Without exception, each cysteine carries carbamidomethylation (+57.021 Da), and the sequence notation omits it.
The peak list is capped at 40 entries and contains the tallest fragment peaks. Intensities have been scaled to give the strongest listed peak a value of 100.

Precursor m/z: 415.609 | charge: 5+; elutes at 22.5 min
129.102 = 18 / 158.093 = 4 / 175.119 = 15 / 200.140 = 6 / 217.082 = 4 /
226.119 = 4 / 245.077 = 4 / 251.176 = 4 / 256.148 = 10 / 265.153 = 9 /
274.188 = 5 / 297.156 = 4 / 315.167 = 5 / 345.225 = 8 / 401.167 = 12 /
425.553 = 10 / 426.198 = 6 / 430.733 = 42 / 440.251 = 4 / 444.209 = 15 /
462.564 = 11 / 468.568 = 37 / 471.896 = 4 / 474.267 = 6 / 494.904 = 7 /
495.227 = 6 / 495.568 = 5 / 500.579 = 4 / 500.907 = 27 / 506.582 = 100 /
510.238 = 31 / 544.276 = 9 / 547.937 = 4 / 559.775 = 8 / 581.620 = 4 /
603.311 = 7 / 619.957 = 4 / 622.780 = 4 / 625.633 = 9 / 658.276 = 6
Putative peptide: AKDELNEREETREEAVR (confidence 0.99)
Mods: none
Calculated mass: 2073.0087 Da
Explained intensity: 63%
Cleavages seen: 13 of 16
Source protein: Retinaldehyde-binding protein 1 (RLBP1, P12271)
Residues: 48-64
Organism: Homo sapiens
Observed mass: 2073.009 Da
Residues whose order the peaks leave open: A1-K2, T11-R12
Fragment assignments: y12³⁺ = 506.582, y7²⁺ = 430.733, y11³⁺ = 468.568, b4 = 444.209, y1 = 175.119, y10³⁺ = 425.553, y13³⁺ = 544.276, y15³⁺ = 625.633, y3 = 345.225, y9²⁺ = 559.775, y5 = 603.311, b2 = 200.140, b4-H2O = 426.198, y4 = 474.267, b3 = 315.167, y2 = 274.188, b3-H2O = 297.156, int. DE-CO = 217.082, y1-NH3 = 158.093, int. DE = 245.077

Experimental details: The analysed material came from Homo sapiens. Conditions of this sample: clinical group: histologically normal; time: adult; material: retina; extract: SDS-PAGE gel protein fractionation; method: gel fractionation, LTQ Orbitrap Elite; fraction: 16. The protease used was trypsin. The peptide ions were fragmented by HCD.